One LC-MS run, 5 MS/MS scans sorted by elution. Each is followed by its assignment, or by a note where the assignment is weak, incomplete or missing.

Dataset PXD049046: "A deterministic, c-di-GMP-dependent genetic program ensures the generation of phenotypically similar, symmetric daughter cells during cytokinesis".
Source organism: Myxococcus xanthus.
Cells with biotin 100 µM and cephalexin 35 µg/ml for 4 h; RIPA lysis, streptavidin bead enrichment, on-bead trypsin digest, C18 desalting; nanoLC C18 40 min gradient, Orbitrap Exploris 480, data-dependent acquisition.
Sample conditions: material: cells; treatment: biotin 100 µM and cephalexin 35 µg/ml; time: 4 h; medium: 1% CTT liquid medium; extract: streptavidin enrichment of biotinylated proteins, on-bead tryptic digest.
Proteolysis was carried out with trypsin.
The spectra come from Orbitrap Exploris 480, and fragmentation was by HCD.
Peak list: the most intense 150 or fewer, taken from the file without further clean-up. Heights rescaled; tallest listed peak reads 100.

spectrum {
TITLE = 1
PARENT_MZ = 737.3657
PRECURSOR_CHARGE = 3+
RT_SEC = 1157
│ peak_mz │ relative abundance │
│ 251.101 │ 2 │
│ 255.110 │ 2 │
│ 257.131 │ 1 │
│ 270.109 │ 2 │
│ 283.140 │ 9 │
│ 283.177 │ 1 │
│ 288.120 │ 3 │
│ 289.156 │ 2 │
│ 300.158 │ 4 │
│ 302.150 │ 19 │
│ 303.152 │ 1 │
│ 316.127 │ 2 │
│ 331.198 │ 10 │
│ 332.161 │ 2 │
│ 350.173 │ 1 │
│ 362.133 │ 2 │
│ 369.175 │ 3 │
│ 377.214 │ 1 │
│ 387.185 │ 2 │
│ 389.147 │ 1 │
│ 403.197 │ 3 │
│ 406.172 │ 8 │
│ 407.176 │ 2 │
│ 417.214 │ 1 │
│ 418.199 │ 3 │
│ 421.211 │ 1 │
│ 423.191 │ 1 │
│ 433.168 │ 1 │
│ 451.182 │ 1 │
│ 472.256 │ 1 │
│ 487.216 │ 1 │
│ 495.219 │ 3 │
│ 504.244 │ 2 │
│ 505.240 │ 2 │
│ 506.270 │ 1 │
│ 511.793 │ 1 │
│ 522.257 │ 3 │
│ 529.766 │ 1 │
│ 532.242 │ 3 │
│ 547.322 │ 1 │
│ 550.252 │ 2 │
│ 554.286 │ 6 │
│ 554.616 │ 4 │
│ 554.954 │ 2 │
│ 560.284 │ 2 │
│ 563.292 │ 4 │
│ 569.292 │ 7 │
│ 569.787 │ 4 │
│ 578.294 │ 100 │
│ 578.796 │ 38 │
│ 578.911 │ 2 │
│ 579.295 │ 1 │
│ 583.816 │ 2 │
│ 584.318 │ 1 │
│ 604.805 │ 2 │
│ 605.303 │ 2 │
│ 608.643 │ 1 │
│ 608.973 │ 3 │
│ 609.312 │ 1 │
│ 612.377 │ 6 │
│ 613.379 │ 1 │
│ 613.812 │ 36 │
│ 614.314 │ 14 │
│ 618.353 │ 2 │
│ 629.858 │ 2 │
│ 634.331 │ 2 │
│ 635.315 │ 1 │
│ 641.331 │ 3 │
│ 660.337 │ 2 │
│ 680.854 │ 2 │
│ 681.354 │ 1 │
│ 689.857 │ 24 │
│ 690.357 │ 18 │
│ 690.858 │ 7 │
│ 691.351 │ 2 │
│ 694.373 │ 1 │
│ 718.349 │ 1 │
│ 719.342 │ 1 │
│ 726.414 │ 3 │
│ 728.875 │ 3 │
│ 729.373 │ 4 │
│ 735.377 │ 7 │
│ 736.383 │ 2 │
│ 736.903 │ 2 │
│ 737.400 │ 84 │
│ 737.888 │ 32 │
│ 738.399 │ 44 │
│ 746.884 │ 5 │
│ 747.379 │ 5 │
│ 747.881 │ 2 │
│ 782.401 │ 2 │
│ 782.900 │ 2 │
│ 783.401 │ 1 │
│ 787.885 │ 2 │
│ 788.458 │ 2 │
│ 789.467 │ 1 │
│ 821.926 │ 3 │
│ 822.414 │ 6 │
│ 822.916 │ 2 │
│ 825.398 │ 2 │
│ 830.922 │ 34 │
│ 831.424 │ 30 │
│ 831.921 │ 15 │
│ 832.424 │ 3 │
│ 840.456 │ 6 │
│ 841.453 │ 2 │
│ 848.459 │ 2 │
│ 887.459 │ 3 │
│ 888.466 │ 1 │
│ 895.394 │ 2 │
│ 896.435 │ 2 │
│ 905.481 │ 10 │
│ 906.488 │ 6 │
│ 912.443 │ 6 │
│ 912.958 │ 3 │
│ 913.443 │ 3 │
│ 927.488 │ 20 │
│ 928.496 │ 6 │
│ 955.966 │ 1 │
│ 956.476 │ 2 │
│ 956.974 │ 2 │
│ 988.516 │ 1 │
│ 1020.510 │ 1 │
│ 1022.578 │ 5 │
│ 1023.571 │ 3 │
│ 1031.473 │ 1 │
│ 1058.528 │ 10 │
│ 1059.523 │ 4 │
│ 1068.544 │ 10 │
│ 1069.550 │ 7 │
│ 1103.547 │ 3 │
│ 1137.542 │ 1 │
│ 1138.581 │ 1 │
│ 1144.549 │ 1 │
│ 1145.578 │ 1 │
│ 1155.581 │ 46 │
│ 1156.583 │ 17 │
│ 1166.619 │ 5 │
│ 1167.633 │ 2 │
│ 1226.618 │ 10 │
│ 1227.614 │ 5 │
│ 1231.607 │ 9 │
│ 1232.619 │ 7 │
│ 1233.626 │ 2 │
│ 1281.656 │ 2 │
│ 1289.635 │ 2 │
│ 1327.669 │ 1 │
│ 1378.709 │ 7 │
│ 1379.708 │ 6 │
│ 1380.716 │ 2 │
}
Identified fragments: 377.21 is y3, 547.32 is y5, 618.35 is y6, 788.46 is y8, 1022.58 is y10, 511.79 is y10++, 1166.62 is y12, 583.82 is y12++, 1281.66 is y13, 641.33 is y13++, 1378.71 is y14, 689.86 is y14++, 746.88 is y15++, 782.40 is y16++, 830.92 is y17++, 912.44 is y18++, 955.97 is y19++, 1020.51 is y20++, 300.16 is b3, 387.19 is b4, 550.25 is b5, 718.35 is b7, 680.85 is y14-H2O++, 821.93 is y17-H2O++, 822.41 is y17-NH3++, 369.18 is b4-H2O, 532.24 is b5-H2O, 522.26 is a5, 270.11 is internal PN[Deamidated]G, 283.14 is internal PAN, 288.12 is internal AES, 332.16 is internal YPA, 451.18 is internal AESY, 495.22 is internal PANPN[Deamidated], 584.32 is y12++ iso1, 681.35 is y14-H2O++ iso1, 690.36 is y14++ iso1, 690.86 is y14++ iso2, 747.38 is y15++ iso1, 747.88 is y15++ iso2, 782.90 is y16++ iso1, 783.40 is y16++ iso2, 789.47 is y8 iso1, 822.92 is y17-NH3++ iso1, 831.42 is y17++ iso1, 831.92 is y17++ iso2, 832.42 is y17++ iso3, 956.48 is y19++ iso1, 956.97 is y19++ iso2, 1379.71 is y14 iso1, 1380.72 is y14 iso2
Proposed sequence: VAESYPANPN[Deamidated]GSPHGIAGLTTR (99%)
Molecular formula: C95H148N28O33; Error: -0.5 ppm; Matched intensity: 26%; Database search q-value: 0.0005

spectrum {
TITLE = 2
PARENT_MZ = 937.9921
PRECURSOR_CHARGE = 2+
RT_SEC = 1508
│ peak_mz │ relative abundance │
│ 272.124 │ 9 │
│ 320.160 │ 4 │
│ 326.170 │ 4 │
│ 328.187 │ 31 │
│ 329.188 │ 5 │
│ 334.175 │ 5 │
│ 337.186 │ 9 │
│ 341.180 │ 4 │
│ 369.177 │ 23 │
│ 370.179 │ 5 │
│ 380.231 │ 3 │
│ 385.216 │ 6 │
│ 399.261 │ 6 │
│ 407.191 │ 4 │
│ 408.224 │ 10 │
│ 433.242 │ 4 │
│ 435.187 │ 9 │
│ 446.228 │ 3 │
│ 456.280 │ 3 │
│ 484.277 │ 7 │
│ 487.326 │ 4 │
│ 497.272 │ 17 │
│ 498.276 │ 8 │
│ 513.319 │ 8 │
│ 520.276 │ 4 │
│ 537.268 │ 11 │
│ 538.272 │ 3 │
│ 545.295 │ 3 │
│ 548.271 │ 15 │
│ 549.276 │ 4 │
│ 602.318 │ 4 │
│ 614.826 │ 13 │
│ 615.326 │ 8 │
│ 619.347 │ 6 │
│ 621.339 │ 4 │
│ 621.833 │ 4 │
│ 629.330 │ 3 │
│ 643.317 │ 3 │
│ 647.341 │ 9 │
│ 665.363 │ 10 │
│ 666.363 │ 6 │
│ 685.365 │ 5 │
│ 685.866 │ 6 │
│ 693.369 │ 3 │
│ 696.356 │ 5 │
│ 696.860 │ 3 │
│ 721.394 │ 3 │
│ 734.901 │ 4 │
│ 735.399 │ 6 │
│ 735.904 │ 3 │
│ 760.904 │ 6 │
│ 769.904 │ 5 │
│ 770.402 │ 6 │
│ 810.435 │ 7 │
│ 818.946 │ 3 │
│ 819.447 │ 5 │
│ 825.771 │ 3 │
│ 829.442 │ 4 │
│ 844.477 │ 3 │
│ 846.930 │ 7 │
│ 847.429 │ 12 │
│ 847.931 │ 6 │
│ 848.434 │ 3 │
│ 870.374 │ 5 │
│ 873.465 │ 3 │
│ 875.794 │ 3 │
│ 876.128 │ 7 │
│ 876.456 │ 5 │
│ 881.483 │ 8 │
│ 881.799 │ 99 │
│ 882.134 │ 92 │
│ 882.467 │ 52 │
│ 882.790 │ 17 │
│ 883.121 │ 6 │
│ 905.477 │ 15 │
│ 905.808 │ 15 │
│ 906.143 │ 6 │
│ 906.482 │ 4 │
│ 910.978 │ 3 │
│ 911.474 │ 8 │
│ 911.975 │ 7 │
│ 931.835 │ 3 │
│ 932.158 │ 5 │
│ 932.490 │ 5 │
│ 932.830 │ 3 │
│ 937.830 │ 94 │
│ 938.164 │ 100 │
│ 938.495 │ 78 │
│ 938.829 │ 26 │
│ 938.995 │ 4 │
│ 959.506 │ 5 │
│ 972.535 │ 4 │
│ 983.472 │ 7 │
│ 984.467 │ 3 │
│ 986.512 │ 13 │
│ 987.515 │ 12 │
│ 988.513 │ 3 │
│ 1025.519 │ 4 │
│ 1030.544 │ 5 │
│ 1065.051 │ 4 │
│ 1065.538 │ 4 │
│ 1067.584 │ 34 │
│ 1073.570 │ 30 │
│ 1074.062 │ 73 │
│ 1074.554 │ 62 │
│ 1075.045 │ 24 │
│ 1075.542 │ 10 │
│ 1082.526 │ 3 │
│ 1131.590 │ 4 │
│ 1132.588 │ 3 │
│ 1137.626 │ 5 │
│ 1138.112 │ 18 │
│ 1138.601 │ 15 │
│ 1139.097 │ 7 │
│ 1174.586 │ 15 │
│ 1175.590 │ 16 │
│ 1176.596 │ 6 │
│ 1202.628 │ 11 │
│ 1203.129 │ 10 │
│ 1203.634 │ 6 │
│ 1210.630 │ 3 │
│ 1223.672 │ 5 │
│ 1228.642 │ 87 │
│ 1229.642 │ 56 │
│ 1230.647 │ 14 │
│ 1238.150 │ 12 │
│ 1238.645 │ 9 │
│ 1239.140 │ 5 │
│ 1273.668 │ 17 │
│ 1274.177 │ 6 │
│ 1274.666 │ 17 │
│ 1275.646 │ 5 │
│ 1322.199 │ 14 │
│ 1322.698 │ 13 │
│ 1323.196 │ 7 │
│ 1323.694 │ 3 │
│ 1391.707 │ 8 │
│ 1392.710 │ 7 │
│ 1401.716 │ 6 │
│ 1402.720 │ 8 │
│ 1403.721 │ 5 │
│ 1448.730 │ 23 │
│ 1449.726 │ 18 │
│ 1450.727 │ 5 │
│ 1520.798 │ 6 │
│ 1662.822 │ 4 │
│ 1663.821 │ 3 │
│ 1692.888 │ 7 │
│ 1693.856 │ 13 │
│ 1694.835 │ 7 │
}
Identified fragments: 487.33 is y4, 844.48 is y7, 959.51 is y8, 1030.54 is y9, 1131.59 is y10, 1228.64 is y11, 614.83 is y11++, 1391.71 is y12, 696.36 is y12++, 1448.73 is y13, 1662.82 is y15, 328.19 is b3, 484.28 is b5, 647.34 is b6, 1210.63 is y11-H2O, 629.33 is b6-H2O, 456.28 is a5, 619.35 is a6, 329.19 is b3 iso1, 615.33 is y11++ iso1, 696.86 is y12++ iso1, 1132.59 is y10 iso1, 1229.64 is y11 iso1, 1230.65 is y11 iso2, 1392.71 is y12 iso1, 1449.73 is y13 iso1, 1450.73 is y13 iso2, 1663.82 is y15 iso1
Proposed sequence: LVDVGYPTADEEVQIVK (99%)
Molecular formula: C84H135N19O29; Error: +1.2 ppm; Matched intensity: 18%; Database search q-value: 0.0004; Peptide ends: one end was not made by the enzyme

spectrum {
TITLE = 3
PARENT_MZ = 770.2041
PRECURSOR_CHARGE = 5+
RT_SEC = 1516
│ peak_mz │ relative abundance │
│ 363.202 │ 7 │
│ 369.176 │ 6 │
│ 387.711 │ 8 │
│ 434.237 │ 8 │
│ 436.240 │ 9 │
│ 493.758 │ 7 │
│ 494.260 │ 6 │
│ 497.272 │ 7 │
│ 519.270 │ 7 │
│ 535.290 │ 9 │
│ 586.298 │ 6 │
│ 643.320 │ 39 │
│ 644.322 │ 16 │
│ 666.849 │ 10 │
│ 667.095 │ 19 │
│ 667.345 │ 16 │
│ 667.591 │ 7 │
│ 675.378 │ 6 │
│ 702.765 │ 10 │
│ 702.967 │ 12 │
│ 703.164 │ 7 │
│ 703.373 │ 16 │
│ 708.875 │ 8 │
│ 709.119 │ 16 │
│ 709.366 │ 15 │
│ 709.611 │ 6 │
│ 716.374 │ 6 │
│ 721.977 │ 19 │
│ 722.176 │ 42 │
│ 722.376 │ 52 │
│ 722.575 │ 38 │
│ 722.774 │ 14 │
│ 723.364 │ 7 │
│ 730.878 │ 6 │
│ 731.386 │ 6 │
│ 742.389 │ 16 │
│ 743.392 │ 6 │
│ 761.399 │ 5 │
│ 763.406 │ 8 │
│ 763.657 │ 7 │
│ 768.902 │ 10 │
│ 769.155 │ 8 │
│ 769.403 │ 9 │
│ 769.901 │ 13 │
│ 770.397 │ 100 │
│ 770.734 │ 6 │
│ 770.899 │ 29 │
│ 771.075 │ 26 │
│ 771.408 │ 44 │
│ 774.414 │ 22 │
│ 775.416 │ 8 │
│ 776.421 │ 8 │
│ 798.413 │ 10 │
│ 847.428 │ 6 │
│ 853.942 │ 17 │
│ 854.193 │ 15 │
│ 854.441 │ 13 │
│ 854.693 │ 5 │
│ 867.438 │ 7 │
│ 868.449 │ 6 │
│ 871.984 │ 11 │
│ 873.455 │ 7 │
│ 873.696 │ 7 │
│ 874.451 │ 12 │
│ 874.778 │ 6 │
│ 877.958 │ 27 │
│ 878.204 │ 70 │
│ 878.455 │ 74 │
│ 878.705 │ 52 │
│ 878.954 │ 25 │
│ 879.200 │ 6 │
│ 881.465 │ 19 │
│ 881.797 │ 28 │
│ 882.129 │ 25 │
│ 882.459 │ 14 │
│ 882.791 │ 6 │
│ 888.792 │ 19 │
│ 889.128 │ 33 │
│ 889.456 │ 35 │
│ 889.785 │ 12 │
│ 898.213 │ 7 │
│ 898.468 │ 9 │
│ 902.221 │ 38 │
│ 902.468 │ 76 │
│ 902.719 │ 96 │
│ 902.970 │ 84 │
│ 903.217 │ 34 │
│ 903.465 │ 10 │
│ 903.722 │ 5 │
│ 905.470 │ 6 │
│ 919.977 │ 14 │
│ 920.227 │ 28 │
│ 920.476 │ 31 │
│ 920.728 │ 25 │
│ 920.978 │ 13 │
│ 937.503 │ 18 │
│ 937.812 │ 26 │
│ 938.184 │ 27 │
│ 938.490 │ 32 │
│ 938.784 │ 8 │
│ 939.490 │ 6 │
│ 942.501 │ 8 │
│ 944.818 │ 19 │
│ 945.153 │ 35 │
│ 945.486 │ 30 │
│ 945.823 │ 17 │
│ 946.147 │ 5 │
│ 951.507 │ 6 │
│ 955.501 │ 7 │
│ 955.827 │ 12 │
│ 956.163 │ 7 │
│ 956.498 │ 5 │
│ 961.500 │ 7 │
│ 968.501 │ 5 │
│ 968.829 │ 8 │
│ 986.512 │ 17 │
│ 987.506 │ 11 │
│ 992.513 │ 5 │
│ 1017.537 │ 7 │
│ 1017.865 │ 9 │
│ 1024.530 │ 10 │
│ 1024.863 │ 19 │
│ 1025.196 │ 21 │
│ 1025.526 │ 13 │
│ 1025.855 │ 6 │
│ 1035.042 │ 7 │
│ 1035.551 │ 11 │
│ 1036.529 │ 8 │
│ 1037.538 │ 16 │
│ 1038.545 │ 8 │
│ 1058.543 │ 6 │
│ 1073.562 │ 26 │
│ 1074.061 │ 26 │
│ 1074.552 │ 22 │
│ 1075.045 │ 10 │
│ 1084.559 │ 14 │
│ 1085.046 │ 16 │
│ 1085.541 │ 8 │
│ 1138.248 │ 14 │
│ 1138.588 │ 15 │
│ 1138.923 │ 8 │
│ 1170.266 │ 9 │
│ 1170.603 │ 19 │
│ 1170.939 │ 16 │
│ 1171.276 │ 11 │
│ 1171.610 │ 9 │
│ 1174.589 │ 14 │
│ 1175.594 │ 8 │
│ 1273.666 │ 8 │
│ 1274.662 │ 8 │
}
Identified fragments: 586.30 is y4, 643.32 is y5, 742.39 is y6, 986.51 is y8, 493.76 is y8++, 1174.59 is y10, 1273.67 is y11, 798.41 is y14++, 1084.56 is y19++, 723.36 is y19+++, 888.79 is y24+++, 944.82 is y26+++, 968.50 is y27+++, 1024.53 is y29+++, 1170.27 is y34+++, 721.98 is y35^5, 675.38 is b8, 776.42 is b9, 902.47 is y16-NH3++, 363.20 is internal APPP, 369.18 is internal PAAE, 434.24 is internal PPPAA, 497.27 is internal PAAEK, 519.27 is internal PGHQV, 535.29 is internal PPPAAT, 494.26 is y8++ iso1, 644.32 is y5 iso1, 722.18 is y35^5 iso1, 722.38 is y35^5 iso2, 722.58 is y35^5 iso3, 743.39 is y6 iso1, 889.13 is y24+++ iso1, 889.46 is y24+++ iso2, 889.79 is y24+++ iso3, 902.97 is y16-NH3++ iso1, 903.47 is y16-NH3++ iso2, 945.15 is y26+++ iso1, 945.49 is y26+++ iso2, 945.82 is y26+++ iso3, 968.83 is y27+++ iso1, 1024.86 is y29+++ iso1, 1025.20 is y29+++ iso2, 1025.53 is y29+++ iso3, 1170.60 is y34+++ iso1, 1170.94 is y34+++ iso2, 1171.28 is y34+++ iso3, 1175.59 is y10 iso1, 1274.66 is y11 iso1
Proposed sequence: VAAPPPAATPAAPAPAAEKPVEKPGHQVTSPFVGTFYR, carrying a sodium ion in place of a proton (+21.982 Da) at an undetermined site (40%); or something else (60%)

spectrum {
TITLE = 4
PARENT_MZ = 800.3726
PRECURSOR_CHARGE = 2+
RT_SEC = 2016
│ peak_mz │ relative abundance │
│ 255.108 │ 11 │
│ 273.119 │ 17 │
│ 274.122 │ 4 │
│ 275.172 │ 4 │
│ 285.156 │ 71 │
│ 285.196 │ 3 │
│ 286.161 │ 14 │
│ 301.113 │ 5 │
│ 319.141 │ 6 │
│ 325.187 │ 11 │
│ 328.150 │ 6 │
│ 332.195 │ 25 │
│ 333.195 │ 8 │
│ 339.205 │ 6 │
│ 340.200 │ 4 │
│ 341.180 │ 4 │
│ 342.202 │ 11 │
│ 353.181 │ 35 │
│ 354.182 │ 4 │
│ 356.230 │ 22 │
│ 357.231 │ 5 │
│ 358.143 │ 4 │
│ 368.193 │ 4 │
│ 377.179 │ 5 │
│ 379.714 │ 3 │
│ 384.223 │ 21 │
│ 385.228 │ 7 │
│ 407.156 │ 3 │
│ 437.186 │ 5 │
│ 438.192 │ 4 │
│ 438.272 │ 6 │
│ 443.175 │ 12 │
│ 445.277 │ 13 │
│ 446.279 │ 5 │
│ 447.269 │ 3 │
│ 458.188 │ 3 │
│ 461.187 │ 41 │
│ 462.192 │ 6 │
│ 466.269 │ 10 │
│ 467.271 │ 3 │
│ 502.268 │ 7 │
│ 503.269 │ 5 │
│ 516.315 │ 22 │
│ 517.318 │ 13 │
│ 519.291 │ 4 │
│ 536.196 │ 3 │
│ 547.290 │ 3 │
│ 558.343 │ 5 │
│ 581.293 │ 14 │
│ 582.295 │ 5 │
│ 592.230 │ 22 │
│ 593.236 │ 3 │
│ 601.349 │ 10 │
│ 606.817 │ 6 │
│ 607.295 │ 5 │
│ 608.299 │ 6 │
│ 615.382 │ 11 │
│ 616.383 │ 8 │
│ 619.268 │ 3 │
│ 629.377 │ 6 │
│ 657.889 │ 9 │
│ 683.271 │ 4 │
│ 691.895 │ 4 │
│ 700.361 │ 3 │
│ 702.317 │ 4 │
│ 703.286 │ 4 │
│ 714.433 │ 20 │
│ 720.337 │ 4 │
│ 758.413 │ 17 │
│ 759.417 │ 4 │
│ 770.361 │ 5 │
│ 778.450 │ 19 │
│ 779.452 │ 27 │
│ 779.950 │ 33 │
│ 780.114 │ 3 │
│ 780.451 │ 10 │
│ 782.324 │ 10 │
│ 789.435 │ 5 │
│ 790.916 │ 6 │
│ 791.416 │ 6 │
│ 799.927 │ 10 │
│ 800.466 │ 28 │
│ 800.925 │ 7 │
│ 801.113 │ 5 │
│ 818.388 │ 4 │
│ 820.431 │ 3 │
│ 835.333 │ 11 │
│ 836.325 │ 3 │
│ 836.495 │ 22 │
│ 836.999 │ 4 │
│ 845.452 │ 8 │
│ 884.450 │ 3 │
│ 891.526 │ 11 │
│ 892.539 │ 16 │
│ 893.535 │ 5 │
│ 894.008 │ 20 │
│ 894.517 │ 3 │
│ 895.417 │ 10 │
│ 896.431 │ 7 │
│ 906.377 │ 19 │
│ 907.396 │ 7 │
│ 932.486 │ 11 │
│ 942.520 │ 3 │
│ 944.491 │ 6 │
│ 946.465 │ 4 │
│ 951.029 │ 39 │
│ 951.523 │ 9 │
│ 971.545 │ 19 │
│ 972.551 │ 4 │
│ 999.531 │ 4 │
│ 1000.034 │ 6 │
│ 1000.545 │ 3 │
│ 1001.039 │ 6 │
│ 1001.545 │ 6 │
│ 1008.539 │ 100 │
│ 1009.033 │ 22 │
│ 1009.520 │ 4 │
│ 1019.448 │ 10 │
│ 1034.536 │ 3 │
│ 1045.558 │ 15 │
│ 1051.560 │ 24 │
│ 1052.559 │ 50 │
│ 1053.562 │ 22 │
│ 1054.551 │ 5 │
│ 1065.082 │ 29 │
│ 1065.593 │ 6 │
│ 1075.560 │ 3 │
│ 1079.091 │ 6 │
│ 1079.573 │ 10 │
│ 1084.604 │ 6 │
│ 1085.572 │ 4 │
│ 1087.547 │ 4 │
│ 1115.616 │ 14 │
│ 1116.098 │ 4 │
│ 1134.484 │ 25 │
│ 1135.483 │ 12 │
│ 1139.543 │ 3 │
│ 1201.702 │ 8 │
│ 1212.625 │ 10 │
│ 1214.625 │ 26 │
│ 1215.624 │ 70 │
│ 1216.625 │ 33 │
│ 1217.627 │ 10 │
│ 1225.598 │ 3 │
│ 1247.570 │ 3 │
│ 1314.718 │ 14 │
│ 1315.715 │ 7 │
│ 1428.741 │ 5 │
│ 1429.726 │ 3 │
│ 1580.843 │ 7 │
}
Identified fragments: 461.19 is y4, 592.23 is y5, 818.39 is y7, 407.16 is b4, 536.20 is b5, 683.27 is b6, 782.32 is b7, 895.42 is b8, 1139.54 is b10, 443.18 is y4-H2O, 462.19 is y4 iso1, 593.24 is y5 iso1
Proposed sequence: YGGEEFVIIMPETD (50%); or something else (50%)

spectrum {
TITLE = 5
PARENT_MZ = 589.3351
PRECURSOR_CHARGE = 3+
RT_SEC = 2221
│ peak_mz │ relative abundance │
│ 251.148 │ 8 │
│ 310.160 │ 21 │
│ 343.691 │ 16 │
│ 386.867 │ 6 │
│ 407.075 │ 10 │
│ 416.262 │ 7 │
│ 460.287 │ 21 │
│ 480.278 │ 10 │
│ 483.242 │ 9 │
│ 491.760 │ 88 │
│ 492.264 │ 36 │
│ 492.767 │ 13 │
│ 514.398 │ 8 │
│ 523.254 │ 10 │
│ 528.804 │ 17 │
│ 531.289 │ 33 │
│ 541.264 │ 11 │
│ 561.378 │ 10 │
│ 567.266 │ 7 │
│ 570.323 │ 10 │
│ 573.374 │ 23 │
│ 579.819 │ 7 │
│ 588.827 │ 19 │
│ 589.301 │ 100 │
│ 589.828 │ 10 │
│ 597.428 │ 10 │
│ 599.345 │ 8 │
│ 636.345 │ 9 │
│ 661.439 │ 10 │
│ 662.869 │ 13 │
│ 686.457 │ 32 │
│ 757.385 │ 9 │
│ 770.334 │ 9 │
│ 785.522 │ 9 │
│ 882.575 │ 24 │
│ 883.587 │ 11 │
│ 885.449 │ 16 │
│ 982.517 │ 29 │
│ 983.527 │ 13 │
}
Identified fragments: 460.29 is y4, 573.37 is y5, 686.46 is y6, 785.52 is y7, 882.58 is y8, 770.33 is b7, 541.26 is internal PQTVD
Proposed sequence: NDPQTVDIPVILLTAR isolated at M+1 (90%)
Molecular formula: C78H133N21O25; Matched intensity: 18%; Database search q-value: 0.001